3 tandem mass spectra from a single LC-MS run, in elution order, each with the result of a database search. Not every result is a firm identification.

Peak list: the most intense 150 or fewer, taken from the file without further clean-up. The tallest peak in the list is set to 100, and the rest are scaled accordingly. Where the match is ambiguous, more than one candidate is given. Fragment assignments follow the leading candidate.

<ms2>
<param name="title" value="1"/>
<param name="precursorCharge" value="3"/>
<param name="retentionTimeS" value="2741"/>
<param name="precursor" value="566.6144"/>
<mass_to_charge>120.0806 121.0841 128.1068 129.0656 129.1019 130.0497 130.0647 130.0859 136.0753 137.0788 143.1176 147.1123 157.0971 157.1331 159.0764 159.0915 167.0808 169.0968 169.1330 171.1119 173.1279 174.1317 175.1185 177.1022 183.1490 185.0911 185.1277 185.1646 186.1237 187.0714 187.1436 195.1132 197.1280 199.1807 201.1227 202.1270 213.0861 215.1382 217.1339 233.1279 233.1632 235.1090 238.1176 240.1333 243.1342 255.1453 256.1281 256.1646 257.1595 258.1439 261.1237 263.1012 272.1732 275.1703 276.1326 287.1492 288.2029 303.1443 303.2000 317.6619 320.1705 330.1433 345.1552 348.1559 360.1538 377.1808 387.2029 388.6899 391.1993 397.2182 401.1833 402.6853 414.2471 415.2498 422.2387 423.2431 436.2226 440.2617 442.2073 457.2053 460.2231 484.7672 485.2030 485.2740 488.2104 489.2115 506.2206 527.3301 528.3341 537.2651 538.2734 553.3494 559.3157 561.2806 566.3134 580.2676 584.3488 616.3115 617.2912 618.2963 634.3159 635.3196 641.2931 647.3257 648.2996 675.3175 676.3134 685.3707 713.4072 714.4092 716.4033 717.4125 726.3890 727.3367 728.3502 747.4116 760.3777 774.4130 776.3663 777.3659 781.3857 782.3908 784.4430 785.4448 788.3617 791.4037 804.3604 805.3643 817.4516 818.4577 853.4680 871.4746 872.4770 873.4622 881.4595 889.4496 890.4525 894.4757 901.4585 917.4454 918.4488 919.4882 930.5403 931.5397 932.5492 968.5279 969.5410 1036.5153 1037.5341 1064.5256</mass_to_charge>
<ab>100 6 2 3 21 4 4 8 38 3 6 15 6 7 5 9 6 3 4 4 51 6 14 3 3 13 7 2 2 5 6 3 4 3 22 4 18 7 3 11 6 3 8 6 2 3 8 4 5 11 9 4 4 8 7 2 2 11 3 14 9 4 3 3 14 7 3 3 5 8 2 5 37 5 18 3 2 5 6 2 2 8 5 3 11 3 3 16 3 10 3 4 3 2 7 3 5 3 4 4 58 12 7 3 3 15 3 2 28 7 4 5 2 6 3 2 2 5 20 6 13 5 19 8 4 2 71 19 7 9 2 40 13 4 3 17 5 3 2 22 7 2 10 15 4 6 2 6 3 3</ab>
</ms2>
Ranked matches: no confident match

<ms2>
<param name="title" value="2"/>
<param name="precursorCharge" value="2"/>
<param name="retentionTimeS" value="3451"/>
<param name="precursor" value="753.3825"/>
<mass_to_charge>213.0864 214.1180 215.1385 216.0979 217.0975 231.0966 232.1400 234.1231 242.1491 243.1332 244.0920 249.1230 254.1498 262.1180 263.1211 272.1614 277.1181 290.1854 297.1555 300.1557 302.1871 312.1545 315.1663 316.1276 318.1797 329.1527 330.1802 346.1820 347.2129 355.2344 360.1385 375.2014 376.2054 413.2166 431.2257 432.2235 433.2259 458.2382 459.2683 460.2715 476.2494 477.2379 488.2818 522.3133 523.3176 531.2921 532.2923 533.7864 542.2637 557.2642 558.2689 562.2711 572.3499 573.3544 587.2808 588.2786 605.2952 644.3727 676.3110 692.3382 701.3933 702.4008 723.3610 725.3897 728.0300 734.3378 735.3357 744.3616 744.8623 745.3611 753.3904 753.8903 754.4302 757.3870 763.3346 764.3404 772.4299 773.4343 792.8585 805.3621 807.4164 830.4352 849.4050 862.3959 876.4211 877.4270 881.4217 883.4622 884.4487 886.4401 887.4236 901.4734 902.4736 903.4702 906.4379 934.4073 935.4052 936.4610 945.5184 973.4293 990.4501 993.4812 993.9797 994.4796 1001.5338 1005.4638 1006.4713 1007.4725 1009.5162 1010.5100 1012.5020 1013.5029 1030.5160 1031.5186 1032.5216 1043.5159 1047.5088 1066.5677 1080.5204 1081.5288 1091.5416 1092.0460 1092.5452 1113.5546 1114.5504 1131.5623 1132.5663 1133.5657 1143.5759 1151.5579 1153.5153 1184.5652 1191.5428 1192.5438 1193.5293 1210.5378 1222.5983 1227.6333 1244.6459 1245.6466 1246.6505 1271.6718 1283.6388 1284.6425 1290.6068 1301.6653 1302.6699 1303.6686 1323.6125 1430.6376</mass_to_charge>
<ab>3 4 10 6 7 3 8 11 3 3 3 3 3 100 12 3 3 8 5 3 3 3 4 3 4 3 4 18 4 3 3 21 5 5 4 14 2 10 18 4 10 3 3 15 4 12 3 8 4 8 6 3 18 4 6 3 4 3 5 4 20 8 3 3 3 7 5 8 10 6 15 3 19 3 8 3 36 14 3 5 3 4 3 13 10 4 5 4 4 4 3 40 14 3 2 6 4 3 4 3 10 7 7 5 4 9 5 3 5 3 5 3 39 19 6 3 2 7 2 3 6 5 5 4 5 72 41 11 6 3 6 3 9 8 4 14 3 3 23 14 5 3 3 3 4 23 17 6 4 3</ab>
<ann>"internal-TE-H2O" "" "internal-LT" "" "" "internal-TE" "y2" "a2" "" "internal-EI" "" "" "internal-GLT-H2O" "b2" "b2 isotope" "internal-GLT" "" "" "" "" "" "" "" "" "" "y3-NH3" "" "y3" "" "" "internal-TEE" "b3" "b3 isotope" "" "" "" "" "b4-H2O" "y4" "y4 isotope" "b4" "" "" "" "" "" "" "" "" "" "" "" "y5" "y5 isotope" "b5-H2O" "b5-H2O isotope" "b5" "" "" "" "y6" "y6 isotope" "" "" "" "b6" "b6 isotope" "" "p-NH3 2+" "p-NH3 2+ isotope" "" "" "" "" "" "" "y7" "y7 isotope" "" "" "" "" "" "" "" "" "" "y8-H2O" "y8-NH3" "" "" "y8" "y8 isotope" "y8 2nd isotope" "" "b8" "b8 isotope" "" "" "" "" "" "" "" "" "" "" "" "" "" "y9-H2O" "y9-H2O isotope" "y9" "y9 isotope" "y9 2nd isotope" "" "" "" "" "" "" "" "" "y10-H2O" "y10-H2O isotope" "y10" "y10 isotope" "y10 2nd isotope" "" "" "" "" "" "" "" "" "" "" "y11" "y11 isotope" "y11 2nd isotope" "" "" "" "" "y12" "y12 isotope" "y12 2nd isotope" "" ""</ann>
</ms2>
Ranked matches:
1) [Carbamidomethyl]-FGLTEEAEIINGR - 90%
From protein: Early light induced protein (LHL1, B7FNY6)

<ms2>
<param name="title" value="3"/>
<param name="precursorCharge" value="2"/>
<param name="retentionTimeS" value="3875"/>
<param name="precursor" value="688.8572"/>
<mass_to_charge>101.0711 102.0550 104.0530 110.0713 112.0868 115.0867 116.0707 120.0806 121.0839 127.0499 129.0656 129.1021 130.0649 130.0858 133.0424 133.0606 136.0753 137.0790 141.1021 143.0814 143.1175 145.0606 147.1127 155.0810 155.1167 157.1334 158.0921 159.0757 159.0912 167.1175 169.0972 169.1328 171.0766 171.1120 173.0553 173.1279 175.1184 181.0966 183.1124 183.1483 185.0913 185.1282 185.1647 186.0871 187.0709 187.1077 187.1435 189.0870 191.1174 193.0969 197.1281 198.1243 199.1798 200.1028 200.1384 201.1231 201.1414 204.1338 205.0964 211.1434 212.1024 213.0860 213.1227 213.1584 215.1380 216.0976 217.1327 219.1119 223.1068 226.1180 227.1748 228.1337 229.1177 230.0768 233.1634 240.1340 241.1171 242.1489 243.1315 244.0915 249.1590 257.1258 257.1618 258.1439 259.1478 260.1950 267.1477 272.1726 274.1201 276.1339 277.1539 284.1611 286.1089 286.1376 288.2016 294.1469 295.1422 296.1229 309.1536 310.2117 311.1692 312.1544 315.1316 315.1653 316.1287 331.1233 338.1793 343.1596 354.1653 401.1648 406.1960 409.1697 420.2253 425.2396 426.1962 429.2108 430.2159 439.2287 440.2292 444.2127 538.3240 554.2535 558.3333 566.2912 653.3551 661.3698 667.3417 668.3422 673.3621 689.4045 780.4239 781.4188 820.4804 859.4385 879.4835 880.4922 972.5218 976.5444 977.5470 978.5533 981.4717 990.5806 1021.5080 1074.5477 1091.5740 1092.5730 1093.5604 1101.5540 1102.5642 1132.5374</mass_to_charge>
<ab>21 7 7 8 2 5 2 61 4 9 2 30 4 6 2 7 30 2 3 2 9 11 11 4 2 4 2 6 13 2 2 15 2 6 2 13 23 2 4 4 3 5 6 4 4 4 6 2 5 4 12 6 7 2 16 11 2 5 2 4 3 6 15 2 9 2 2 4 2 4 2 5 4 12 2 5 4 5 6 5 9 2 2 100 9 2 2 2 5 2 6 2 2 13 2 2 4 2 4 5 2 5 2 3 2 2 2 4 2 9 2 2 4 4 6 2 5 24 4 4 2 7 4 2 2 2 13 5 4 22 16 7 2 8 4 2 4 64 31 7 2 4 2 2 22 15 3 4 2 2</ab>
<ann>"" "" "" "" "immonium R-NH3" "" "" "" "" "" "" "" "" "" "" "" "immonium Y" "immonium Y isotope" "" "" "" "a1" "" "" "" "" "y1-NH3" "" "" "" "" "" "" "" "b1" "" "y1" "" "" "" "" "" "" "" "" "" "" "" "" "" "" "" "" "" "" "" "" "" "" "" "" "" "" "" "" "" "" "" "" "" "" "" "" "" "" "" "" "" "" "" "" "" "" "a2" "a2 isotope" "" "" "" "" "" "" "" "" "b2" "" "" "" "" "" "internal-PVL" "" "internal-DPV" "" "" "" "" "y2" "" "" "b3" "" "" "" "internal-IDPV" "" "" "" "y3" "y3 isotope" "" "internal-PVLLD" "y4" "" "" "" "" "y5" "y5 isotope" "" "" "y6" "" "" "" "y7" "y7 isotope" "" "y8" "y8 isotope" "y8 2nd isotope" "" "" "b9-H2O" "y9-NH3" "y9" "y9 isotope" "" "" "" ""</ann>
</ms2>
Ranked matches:
1) [Carbamidomethyl]-DIDPVLLDTYR - 40%
2) D[Carbamidomethyl]IDPVLLDTYR - 30%
The fragments leave the site open.

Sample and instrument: Sample origin: Phaeodactylum tricornutum. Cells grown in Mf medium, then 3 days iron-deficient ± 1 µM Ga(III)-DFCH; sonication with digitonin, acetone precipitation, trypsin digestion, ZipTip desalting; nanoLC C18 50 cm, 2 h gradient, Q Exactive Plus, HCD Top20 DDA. Sample details: material: cells. For digestion, trypsin was used. Instrument of acquisition: Q Exactive Plus.